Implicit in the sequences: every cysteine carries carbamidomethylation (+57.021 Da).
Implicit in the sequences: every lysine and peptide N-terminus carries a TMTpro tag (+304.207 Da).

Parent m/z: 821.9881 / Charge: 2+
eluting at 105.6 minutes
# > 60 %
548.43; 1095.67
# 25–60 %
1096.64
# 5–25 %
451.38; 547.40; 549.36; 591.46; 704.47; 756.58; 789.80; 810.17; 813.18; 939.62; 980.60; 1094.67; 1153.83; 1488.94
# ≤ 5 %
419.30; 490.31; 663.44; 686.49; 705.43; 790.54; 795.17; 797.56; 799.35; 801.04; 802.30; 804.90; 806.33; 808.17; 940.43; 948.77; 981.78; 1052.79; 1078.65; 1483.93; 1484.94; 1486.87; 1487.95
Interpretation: NATIIYDPK (confident)
Chemical formula: C63[13C]14H125N13[15N]4O21
Calculated mass: 1641.9587 Da
Explained intensity: 77%
Cleavages seen: 7 of 8
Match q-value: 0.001
Species: Homo sapiens
Measured neutral mass: 1641.962 Da
Marked peaks:
y2 548.43
b7 1095.67
b7 iso1 1096.64
b4 704.47
y2 iso1 549.36
precursor-H2O++ 813.18
y1 451.38
y5 939.62
b3 591.46
b6 980.60
y7 1153.83
b2 490.31
b6 iso1 981.78
y5 iso1 940.43
b4 iso1 705.43
b7-NH3 1078.65
y6 1052.79
b4-H2O 686.49
y3 663.44
b1 419.30

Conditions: The sample material stems from Homo sapiens. Proteolysis was carried out with trypsin. The mass spectrometer used was Orbitrap Fusion, with CID as the fragmentation method. Expect fragment mass errors of up to 0.5 m/z.